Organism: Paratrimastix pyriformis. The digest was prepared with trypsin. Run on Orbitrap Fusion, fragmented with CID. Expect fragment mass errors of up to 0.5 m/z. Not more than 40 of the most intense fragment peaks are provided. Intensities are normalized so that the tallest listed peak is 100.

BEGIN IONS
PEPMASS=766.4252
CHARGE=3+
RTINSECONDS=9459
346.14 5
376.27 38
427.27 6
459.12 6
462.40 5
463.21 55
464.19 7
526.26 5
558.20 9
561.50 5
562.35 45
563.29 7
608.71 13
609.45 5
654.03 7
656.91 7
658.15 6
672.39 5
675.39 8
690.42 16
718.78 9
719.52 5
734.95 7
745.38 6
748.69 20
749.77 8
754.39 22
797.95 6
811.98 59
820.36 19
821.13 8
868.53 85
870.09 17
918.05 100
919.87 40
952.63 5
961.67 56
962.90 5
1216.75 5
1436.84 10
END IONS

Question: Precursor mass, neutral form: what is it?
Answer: (m/z − 1.00728) × 3 = 2296.254 Da.

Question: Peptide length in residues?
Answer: Length: 15 residues.

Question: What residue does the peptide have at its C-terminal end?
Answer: K, lysine.

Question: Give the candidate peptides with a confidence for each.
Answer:
1. (tmt)-YQIEPDQLYGWLVSK(tmt)	very strong, 99%

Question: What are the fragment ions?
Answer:
376.27 y1
463.21 y2
464.19 y2+i
562.35 y3
563.29 y3+i
608.71 b8(2+)
675.39 y4
690.42 b9(2+)
718.78 b10(2+)
719.52 y10(2+)
745.38 b4-H2O
811.98 b11(2+)
868.53 b12(2+)
918.05 b13(2+)
952.63 b14-H2O(2+)
961.67 b14(2+)
1216.75 b8
1436.84 b10

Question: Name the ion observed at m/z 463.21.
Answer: The peak at m/z 463.21 is y2: the last 2 residues (SK), charge 1+.

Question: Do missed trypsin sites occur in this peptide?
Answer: Count: 0.

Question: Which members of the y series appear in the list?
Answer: y1, y2, y3, y4 and y10.

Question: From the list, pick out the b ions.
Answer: b8, b9, b10, b11, b12, b13 and b14.